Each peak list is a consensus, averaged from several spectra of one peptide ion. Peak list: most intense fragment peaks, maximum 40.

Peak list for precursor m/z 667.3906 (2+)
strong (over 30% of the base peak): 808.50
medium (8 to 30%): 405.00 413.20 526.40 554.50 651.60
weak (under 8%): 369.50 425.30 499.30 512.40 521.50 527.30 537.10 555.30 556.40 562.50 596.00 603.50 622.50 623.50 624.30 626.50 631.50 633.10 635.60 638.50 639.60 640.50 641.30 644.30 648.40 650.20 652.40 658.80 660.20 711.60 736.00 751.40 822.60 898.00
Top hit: ILWIPAGASHLR
Confidence: 99%
Modifications: none
Share of listed intensity explained: 67%
Protein's organism: Rattus norvegicus
Stretches of unproven order: G7-A8, H10-R12
Annotated peaks:
425.30	y3
512.40	y4
640.50	y6
711.60	y7
808.50	y8
405.00	y8++
554.50	y10++
413.20	b3
526.40	b4
623.50	b5
822.60	b8
527.30	b4 iso1

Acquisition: The specimen is from Rattus norvegicus. Acquired with CID fragmentation. MS2 resolution: low (0.5 m/z tolerance).